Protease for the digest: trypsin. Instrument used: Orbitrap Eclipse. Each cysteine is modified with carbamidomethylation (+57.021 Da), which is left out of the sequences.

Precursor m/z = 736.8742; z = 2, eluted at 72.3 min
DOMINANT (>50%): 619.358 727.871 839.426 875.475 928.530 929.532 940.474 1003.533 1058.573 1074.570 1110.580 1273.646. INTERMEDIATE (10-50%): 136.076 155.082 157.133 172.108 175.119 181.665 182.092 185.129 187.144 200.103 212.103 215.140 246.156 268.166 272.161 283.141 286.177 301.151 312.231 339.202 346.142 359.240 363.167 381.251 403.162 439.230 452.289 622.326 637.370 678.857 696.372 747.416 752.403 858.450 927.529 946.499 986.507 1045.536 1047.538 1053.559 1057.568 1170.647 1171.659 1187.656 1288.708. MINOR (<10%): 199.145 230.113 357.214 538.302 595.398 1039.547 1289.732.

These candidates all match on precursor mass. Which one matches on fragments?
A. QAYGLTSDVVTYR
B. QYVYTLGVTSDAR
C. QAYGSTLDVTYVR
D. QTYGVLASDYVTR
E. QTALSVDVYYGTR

Result: A, QAYGLTSDVVTYR.

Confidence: 99%
Peak identities: y1 at 175.119 | y3 at 439.230 | y4 at 538.302 | y5 at 637.370 | y7 at 839.426 | y8 at 940.474 | y9 at 1053.559 | y10 at 1110.580 | y11 at 1273.646 | b2 at 200.103 | b3 at 363.167 | y5-H2O at 619.358 | b2-H2O at 182.092 | b3-NH3 at 346.142 | b4-NH3 at 403.162 | a2 at 172.108 | precursor-H2O++ at 727.871 | GLT internal at 272.161 | Imm-Y at 136.076